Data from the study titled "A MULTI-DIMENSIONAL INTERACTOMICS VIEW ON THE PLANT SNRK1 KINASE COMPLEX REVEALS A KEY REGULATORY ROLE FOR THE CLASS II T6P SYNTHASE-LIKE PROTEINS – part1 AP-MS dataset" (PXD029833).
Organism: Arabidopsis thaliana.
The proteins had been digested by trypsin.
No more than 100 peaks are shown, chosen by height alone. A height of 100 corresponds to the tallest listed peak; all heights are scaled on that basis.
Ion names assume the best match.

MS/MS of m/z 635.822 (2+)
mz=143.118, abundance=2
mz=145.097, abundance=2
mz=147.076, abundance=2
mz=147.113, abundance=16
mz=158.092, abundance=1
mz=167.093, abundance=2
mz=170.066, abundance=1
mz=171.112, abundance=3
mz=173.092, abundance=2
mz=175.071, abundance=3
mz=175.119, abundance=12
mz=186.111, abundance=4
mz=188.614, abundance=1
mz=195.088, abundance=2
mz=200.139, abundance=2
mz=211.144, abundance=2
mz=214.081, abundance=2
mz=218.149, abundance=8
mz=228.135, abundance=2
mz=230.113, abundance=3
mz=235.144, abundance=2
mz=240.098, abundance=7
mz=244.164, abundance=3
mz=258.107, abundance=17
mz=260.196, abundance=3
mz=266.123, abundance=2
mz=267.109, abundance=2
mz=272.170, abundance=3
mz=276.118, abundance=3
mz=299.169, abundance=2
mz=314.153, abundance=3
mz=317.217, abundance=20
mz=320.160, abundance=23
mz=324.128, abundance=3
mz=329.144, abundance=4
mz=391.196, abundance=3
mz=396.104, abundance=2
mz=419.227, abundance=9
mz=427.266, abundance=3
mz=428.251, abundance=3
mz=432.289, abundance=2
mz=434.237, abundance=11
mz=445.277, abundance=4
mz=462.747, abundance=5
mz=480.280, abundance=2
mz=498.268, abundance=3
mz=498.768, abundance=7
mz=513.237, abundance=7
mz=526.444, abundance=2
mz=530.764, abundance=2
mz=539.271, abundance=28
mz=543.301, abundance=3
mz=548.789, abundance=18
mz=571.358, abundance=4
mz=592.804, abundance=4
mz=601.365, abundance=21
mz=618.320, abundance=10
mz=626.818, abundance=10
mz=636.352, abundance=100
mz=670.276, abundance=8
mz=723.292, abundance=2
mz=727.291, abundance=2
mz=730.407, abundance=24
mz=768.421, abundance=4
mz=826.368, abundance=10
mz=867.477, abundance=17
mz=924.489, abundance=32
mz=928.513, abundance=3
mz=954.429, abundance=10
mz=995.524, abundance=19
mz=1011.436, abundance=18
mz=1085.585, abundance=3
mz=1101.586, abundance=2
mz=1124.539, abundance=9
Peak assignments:
147.11,y1 +K
260.20,y2 +L
317.22,y3 +G
445.28,y4 +Q
601.37,y6 +GV
730.41,y7 +E
867.48,y8 +H
434.24,y8(2+)
924.49,y9 +G
462.75,y9(2+)
995.52,y10 +A
498.27,y10(2+)
548.79,y11(2+) +T
175.07,b2 +SS
276.12,b3 +T
670.28,b7
727.29,b8 +G
826.37,b9 +V
954.43,b10 +Q
1011.44,b11 +G
1124.54,b12 +L
427.27,y4-H2O
428.25,y4-NH3
258.11,b3-H2O
329.14,b4-H2O
147.08,a2
626.82,precursor-H2O(2+)
143.12,int(GL-CO)
145.10,int(TA-CO)
167.09,int(GH-CO)
171.11,int(GL)
173.09,int(TA)
195.09,int(GH)
200.14,int(VQ-CO)
228.14,int(VQ)
230.11,int(TAG)
266.12,int(AGH)
267.11,int(HE)
299.17,int(QGL)
324.13,int(GHE)
Potential peptides: {"SSTAGHEGVQGLK": 0.99}
Modified residues: none | Molecular formula: C52H87N17O20 | Matched intensity: 54% | Backbone bonds with an ion: 11 of 12 | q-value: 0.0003 | Measured neutral mass: 1269.629 Da | Residues whose order the peaks leave open: none